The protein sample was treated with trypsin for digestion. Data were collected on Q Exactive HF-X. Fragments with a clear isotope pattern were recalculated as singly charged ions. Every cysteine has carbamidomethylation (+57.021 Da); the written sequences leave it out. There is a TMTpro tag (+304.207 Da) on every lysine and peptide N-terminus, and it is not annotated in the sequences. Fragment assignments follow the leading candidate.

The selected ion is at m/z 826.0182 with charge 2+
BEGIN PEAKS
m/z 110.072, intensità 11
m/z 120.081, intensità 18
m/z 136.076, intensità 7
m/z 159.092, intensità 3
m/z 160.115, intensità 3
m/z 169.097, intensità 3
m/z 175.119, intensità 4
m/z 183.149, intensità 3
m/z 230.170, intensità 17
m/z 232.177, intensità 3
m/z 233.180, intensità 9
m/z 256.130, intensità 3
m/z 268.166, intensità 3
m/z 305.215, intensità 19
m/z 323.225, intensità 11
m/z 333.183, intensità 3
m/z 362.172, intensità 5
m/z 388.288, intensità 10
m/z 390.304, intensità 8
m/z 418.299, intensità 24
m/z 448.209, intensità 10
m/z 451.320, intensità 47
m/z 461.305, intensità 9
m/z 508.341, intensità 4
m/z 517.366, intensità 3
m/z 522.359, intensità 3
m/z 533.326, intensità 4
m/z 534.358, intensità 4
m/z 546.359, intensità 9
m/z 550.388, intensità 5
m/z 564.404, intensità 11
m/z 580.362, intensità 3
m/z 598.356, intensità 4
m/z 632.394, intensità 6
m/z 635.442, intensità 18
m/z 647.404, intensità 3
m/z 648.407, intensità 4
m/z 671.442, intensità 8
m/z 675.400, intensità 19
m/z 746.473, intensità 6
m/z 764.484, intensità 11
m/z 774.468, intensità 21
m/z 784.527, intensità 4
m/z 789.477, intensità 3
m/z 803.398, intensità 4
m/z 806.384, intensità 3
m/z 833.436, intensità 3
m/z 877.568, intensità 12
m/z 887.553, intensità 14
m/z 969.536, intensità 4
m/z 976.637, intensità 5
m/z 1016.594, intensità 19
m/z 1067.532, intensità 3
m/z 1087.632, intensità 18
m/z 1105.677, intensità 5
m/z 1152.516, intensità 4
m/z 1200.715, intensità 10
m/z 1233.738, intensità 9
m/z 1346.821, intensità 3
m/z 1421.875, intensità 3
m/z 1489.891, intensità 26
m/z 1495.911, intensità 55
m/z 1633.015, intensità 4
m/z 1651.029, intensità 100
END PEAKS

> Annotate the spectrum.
{"451.320": "y(1)", "564.404": "y(2)", "635.442": "y(3)", "764.484": "y(4)", "877.568": "y(5)", "976.637": "y(6)", "1105.677": "y(7)", "1233.738": "y(8)", "418.299": "b(1)", "546.359": "b(2)", "675.400": "b(3)", "774.468": "b(4)", "887.553": "b(5)", "1016.594": "b(6)", "1087.632": "b(7)", "1200.715": "b(8)", "746.473": "y(4)-H2O", "390.304": "a(1)", "647.404": "a(3)", "1651.029": "p", "305.215": "whole tag"}

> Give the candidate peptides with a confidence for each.
LQEVLEALK
Certainty: high, 99%

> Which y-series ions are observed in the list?
y1, y2, y3, y4, y5, y6, y7 and y8.